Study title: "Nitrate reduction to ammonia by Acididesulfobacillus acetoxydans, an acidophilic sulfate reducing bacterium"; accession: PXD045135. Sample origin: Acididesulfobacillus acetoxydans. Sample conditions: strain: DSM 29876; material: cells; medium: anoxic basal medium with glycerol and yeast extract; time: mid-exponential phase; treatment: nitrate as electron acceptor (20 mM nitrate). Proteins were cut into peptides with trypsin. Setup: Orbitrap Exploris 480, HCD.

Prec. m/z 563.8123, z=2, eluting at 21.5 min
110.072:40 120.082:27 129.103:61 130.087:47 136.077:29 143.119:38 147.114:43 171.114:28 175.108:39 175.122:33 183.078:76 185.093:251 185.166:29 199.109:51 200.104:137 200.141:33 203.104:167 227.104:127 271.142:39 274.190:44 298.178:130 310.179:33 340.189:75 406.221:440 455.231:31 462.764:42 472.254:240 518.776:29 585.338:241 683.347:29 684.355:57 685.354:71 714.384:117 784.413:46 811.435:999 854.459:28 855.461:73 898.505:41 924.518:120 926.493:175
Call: TTLPELPAER
Chance of being right: 99%
Modified residues: none; Chemical formula: C49H83N13O17; Calculated mass: 1125.6030 Da; Precursor mass error: +6.3 ppm; Intensity explained: 71%; Cleavages seen: 6 of 9; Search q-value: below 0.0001; Source protein: Aspartyl/glutamyl-tRNA(Asn/Gln) amidotransferase subunit B (gatB, A0A8S0WQ50); Organism: Acididesulfobacillus acetoxydans
What each peak is:
110.072 40 ?
120.082 27 ?
129.103 61 ?
130.087 47 ?
136.077 29 ?
143.119 38 ?
147.114 43 ?
171.114 28 ?
175.108 39 a2
175.122 33 y1
183.078 76 ?
185.093 251 b2-H2O
185.166 29 ?
199.109 51 PE-CO internal
200.104 137 ?
200.141 33 ?
203.104 167 b2
227.104 127 PE internal
271.142 39 ?
274.190 44 ?
298.178 130 b3-H2O
310.179 33 ?
340.189 75 LPE internal
406.221 440 y7 2+
455.231 31 y4-NH3
462.764 42 y8 2+
472.254 240 y4
518.776 29 ?
585.338 241 y5
683.347 29 ?
684.355 57 ?
685.354 71 ?
714.384 117 y6
784.413 46 ?
811.435 999 y7
854.459 28 ?
855.461 73 ?
898.505 41 ?
924.518 120 y8
926.493 175 ?